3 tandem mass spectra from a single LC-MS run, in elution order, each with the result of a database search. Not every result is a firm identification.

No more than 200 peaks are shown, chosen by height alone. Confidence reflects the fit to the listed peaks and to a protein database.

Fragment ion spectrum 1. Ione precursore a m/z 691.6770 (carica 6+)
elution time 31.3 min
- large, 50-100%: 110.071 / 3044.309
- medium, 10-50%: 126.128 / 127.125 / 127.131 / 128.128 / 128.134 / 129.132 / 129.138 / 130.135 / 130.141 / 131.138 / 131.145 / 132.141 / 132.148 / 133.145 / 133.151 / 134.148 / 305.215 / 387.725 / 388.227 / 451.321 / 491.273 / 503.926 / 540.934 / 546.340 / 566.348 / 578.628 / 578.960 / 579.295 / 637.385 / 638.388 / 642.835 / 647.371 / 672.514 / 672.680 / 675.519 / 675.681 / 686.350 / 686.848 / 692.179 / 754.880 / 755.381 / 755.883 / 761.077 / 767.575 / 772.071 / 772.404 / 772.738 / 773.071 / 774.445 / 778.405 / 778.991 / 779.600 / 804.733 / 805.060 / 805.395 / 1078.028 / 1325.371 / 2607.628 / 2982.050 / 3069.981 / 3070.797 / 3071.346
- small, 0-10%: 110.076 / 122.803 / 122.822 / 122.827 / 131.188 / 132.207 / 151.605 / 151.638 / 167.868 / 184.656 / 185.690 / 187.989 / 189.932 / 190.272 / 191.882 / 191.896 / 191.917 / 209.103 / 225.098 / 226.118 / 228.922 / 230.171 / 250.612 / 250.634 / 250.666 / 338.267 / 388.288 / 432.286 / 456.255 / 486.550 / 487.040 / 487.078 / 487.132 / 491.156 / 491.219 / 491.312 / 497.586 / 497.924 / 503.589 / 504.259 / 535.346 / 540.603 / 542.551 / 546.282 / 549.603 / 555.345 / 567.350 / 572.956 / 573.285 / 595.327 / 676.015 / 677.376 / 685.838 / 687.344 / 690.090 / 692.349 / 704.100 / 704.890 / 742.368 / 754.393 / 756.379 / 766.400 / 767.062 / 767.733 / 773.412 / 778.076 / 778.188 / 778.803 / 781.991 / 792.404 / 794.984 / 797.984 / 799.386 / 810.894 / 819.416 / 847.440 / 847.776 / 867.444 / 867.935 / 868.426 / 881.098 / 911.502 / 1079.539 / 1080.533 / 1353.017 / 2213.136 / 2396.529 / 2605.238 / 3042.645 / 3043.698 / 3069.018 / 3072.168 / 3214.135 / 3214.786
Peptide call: [TMTpro]-K[TMTpro]GS[Phospho]LDSDNDDEK[TMTpro]DPQHSSNATHHADK[TMTpro]
ID confidence: almost certain
Monoisotopic mass: 4144.0241 Da
Intensity explained: 53%
Bonds covered: 14 of 25
From protein: Anion exchange protein (Slc4a4, E9Q8N8)
Labelled peaks: Imm-H = 110.071; y3+ = 637.385; y4++ = 387.725; reporter = 132.141; y2+ = 566.348; reporter = 134.148; reporter = 131.145; reporter = 133.151; reporter = 128.134; reporter = 129.132; reporter = 130.141; reporter = 129.138; reporter = 130.135; reporter = 128.128; reporter = 127.131; y10++ = 686.350; reporter = 127.125; reporter = 133.145; reporter = 131.138; reporter = 132.148; y10++ 13C = 686.848; y11++ = 754.880; y13+++ 13C = 578.960; b13+++ = 804.733; reporter = 126.128; y13+++ = 578.628; y4++ 13C = 388.227; y1+ = 451.321; y15+++ = 761.077; y4+ = 774.445; y9++ = 642.835; y3+ 13C = 638.388; y11++ 13C = 755.381; tag ion = 305.215; y11+++ 13C = 503.926; y11++ 13C2 = 755.883; y13+++ 13C2 = 579.295; b7-H3PO4++ = 647.371; b5-H3PO4++ = 546.340; y5++ = 456.255; y11+++ = 503.589; y10++ 13C2 = 687.344; b10-H3PO4++ = 819.416; y11+++ 13C2 = 504.259; y11++ 13C3 = 756.379; b9++ = 810.894; b12+++ = 766.400; y2+ 13C = 567.350; b5++ = 595.327; internal DDEK[TMTpro] = 792.404; b3-H3PO4++ = 432.286; y13++ = 867.444; internal DEK[TMTpro] = 677.376; y12+++ = 546.282; y5+ = 911.502

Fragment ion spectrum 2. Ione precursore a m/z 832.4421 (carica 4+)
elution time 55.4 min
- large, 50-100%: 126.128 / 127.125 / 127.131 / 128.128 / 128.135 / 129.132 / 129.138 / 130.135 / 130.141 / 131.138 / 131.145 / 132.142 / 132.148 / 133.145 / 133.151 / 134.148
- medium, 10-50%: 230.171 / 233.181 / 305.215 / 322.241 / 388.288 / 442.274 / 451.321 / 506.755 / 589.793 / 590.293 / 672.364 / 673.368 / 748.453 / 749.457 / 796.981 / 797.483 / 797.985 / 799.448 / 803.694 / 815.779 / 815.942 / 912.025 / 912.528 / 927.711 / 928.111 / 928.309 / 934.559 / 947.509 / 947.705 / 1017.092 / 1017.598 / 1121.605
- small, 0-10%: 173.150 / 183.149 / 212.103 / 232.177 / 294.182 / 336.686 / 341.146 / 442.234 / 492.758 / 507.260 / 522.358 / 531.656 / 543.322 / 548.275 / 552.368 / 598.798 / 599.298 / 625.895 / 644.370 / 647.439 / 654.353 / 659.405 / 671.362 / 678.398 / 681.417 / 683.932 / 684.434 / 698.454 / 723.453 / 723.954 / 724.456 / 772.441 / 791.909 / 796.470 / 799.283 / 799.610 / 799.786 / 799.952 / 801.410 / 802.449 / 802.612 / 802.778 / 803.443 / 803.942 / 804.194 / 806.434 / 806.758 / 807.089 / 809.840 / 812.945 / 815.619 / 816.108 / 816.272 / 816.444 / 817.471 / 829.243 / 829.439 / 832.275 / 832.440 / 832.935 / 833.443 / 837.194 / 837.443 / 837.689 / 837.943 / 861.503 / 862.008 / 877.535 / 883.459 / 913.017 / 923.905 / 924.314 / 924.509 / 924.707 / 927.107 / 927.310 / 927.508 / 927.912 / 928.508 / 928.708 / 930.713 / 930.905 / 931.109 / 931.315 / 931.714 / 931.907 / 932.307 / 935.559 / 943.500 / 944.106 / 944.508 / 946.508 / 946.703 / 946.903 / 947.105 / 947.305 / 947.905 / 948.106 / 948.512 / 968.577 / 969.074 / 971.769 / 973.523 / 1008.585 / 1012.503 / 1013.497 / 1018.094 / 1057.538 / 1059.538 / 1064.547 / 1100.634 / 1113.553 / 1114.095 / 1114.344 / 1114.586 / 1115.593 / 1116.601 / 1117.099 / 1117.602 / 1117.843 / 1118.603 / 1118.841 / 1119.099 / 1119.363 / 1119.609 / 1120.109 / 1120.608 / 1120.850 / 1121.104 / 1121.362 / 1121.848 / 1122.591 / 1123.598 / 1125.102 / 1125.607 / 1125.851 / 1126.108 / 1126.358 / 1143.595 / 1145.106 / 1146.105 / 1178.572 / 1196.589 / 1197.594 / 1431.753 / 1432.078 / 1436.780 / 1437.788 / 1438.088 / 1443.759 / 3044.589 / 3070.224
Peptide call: [TMTpro]-HTEPNETT[Phospho]PLTEPEK[TMTpro]GPVETK[TMTpro]
ID confidence: more likely than not
Next best: [TMTpro]-HTEPNET[Phospho]TPLTEPEK[TMTpro]GPVETK[TMTpro] (less likely)
The fragments leave the site open.
From protein: Isoform 2 of Neural cell adhesion molecule 1 (Ncam1, P13595-2)
Labelled peaks, taking the likeliest candidate: reporter = 127.131; reporter = 130.141; reporter = 132.142; reporter = 129.132; reporter = 131.145; reporter = 131.138; reporter = 127.125; reporter = 126.128; reporter = 132.148; reporter = 134.148; reporter = 133.151; reporter = 130.135; reporter = 133.145; reporter = 128.135; reporter = 128.128; reporter = 129.138; y9++ = 796.981; b3+ = 672.364; y9++ 13C = 797.483; y8++ = 748.453; tag ion = 305.215; y1+ = 451.321; y11++ = 912.025; y11++ 13C = 912.528; y13++ 13C = 1017.598; b1+ = 442.274; y13++ = 1017.092; b6++ = 506.755; b3+ 13C = 673.368; y6+ = 934.559; y9++ 13C2 = 797.985; b8-H3PO4++ = 598.798; b6+ = 1012.503; y10++ = 861.503; b5++ = 442.234; b8-H3PO4+ = 1196.589; internal EPN = 341.146; y2+ = 552.368; y3+ = 681.417; y5+ = 877.535; y13++ 13C2 = 1018.094; y7++ = 683.932; y9+++ = 531.656; b8-H3PO4++ 13C = 599.298; precursor++++ = 832.440; b2+ = 543.322; y10++ 13C = 862.008; b8-H3PO4+ 13C = 1197.594; b5+ = 883.459; b6++ 13C = 507.260; b3++ = 336.686; b3-H2O+ = 654.353; y6+ 13C = 935.559; a3+ = 644.370; y7++ 13C = 684.434; internal PEK[TMTpro] = 659.405; y13+++ = 678.398; b7-H2O++ = 548.275; b7+ = 1113.553; y13-NH3++ = 1008.585

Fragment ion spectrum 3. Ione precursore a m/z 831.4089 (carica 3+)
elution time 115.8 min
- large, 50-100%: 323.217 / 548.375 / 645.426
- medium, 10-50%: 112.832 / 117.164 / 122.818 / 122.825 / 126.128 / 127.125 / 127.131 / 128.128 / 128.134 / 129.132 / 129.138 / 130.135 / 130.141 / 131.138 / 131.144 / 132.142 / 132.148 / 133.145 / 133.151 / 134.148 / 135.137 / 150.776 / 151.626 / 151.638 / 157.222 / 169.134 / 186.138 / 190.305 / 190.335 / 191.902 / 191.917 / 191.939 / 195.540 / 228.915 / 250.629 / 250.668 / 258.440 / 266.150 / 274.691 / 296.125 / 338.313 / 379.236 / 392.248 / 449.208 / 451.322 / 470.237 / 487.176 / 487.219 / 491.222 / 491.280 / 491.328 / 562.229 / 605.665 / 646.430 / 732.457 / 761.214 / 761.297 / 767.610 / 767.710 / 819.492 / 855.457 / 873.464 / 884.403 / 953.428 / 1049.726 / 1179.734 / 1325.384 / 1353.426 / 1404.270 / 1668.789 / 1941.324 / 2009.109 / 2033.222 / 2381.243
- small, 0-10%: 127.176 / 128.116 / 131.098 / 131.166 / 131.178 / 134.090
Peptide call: [TMTpro]-SPS[Phospho]DLSPES[Phospho]PVLSSPPK[TMTpro]
ID confidence: about even
Next best: [TMTpro]-SPS[Phospho]DLS[Phospho]PESPVLSSPPK[TMTpro] (less likely)
The fragments leave the site open.
Labelled peaks, taking the likeliest candidate: y3+ = 645.426; y3++ = 323.217; y2+ = 548.375; b6-H2O+ = 953.428; reporter = 128.134; y1+ = 451.322; reporter = 131.138; y3+ 13C = 646.430; b1+ = 392.248; reporter = 129.132; b6-H3PO4+ = 873.464; reporter = 130.141; reporter = 131.144; reporter = 127.125; reporter = 133.151; reporter = 133.145; y4+ = 732.457; reporter = 132.148; reporter = 132.142; reporter = 126.128; reporter = 130.135; reporter = 134.148; reporter = 128.128; y5+ = 819.492; reporter = 129.138; b5+ = 884.403; reporter = 127.131; y2++ = 274.691

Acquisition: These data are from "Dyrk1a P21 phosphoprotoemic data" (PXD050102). Sample from Mus musculus. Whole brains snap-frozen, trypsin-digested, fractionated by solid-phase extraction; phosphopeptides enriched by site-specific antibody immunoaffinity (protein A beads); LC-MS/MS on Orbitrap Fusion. Recorded for this sample: material: whole brain; time: postnatal day 21; extract: phosphopeptide immunoaffinity enrichment. Enzymatic digestion was performed using trypsin. Fragmentation by HCD; spectra measured on Orbitrap Fusion.